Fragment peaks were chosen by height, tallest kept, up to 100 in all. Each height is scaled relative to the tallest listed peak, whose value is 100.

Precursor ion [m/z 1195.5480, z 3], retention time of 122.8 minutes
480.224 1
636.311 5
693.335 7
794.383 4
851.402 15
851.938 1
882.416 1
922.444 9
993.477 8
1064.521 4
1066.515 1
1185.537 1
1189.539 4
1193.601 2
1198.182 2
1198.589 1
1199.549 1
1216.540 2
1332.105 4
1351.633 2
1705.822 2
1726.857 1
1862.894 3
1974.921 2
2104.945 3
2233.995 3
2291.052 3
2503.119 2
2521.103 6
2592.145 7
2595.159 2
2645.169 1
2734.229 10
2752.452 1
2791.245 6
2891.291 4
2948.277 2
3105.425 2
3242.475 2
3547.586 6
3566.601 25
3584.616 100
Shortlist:
1. NDLFLSEVFHQAM(ox)VDVNEEGTEAAAGTGGVM(ox)TGR 90%
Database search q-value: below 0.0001
Protein: Plasminogen activator inhibitor 2 (SERPINB2, P05120)
Protein positions: 347-380
Residues the ladder does not order: N1-L3, F4-E18, T21-E22, G29-V30, M31-R34
Peak annotations:
480.22	y4
636.31	y6
693.34	y7
794.38	y8
851.40	y9
922.44	y10
993.48	y11
1064.52	y12
1351.63	y15
3242.48	y31
2104.95	b18
2234.00	b19
2291.05	b20
2521.10	b22
2592.15	b23
1332.11	b24^2+
2734.23	b25
2791.25	b26
3105.43	b30
1185.54	b10-17
2503.12	b22-18
2645.17	b24-18
1189.54	precursor-18^3+
3584.62	precursor

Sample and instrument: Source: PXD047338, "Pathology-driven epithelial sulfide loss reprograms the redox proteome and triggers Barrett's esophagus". Biological source: Homo sapiens. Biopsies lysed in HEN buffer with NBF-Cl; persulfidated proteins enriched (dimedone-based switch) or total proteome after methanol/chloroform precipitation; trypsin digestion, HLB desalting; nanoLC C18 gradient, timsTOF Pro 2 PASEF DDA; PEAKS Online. Experimental condition: material: esophageal biopsy. The peptides result from digestion with trypsin. The mass spectrometer was timsTOF Pro 2.